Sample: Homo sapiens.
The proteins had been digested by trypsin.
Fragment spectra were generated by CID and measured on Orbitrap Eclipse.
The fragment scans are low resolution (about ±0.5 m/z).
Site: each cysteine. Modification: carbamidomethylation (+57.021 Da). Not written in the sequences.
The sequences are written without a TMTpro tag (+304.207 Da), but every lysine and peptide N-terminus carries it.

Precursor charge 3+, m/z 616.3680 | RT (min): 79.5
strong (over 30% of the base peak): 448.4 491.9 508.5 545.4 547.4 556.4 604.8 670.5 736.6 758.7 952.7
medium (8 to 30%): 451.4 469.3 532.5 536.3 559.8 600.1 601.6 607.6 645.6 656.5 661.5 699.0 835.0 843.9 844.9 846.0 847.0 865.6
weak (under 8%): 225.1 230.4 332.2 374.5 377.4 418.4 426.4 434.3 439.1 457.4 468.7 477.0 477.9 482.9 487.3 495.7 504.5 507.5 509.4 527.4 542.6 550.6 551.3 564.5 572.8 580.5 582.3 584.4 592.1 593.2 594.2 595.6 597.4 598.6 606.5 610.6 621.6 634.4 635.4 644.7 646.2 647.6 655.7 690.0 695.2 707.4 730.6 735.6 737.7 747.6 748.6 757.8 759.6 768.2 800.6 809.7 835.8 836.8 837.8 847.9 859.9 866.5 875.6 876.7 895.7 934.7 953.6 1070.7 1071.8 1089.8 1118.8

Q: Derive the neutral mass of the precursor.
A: 1846.082 Da, calculated as (m/z − 1.00728) × 3.

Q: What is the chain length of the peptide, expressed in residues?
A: Peptide length = 11 residues.

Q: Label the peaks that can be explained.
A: 418.4 [b1], 448.4 [b5^2], 451.4 [y1], 491.9 [b6^2], 504.5 [a2], 508.5 [y2], 509.4 [y2 isotope], 532.5 [b2], 545.4 [y7^2], 547.4 [b7-H2O^2], 556.4 [b7^2], 621.6 [y3], 645.6 [b3], 661.5 [b9-H2O^2], 670.5 [b9^2], 699.0 [b10^2], 736.6 [y4], 737.7 [y4 isotope], 758.7 [b4], 759.6 [b4 isotope], 865.6 [y5], 866.5 [y5 isotope], 895.7 [b5], 952.7 [y6], 953.6 [y6 isotope], 1089.8 [y7]

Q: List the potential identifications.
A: INILHSEDLGK
Match confidence: very high
Alternative assignments: none in contention

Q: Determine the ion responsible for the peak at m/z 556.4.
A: The peak at m/z 556.4 belongs to b7^2, i.e. the first 7 residues (INILHSE), charge 2+.

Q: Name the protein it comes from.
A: SUMO-activating enzyme subunit 2 (UBA2, Q9UBT2), residues 530 to 540.

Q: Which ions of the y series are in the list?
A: y1, y2, y3, y4, y5, y6 and y7.